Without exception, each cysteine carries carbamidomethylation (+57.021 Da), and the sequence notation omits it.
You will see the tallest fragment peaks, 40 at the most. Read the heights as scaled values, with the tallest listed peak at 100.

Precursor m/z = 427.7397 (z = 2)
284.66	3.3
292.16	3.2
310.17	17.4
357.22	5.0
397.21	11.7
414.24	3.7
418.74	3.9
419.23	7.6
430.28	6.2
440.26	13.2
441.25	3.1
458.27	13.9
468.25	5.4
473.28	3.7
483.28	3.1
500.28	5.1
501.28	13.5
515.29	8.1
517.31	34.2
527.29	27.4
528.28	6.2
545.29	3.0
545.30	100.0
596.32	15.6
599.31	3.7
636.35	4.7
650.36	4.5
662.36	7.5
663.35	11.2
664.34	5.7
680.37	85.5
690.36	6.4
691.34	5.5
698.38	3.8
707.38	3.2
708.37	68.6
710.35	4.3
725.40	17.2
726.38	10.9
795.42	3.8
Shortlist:
1. RVTTSYK - confident
Modifications: none
Formula: C37H63N11O12
Mass error: -1.1 ppm
Matched intensity: 75%
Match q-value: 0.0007
Precursor neutral mass: 853.465 Da
Order not shown by the fragments: none
Explained peaks: y2 = 310.17 | b3 = 357.22 | y3 = 397.21 | precursor-H2O^2+ = 418.74 | precursor-NH3^2+ = 419.23 | a4 = 430.28 | b4-H2O = 440.26 | b4-NH3 = 441.25 | b4 = 458.27 | a5 = 517.31 | b5-H2O = 527.29 | b5-NH3 = 528.28 | b5 = 545.30 | y5 = 599.31 | y6-H2O = 680.37 | b6-H2O = 690.36 | b6-NH3 = 691.34 | y6 = 698.38 | b6 = 708.37

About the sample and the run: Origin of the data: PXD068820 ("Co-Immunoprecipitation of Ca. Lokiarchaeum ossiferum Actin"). The sample was taken from Candidatus Lokiarchaeum ossiferum. Conditions of this sample: material: formaldehyde-crosslinked cell lysate; treatment: anti-Lokiactin antibody pull-down; extract: immunoprecipitation, on-bead digest. The digestion used trypsin. Data were collected on timsTOF HT.